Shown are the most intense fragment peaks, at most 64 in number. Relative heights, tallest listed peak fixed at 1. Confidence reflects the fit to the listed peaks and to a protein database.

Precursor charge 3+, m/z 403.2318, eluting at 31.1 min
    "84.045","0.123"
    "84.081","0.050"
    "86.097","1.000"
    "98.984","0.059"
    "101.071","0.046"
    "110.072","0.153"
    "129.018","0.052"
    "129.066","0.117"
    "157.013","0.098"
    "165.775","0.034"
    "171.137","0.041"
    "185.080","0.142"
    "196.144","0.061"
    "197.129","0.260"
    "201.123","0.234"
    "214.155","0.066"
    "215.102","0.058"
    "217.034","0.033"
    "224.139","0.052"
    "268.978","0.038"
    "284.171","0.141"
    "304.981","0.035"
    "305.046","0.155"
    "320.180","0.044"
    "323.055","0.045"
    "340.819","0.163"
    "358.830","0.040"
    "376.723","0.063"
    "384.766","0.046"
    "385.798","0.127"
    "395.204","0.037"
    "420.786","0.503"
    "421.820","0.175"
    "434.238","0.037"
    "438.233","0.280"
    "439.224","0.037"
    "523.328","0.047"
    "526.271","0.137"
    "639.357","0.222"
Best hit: QIVDILNQHK
Posterior probability: 99%
Chemical formula: C53H90N16O16 | Precursor error: +1.2 ppm | Share of listed intensity explained: 50% | Cleavages seen: 5 of 9 | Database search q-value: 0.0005 | Precursor neutral mass: 1206.674 Da
What each peak is:
imm(L/I): 86.097
b4-H2O: 438.233
y5: 639.357
imm(H): 110.072
y2: 284.171
y4: 526.271
imm(Q-NH3): 84.045
a2: 214.155
y6++: 376.723
VD internal: 215.102
b2-H2O: 224.139
imm(K-NH3): 84.081
a1: 101.071
y5++: 320.180
y3-NH3: 395.204
y7++: 434.238

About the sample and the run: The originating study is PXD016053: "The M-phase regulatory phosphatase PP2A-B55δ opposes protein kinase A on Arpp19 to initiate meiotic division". The biological source of the sample is Xenopus laevis. The peptides come from proteins digested with trypsin. Acquisition instrument: Q Exactive Plus.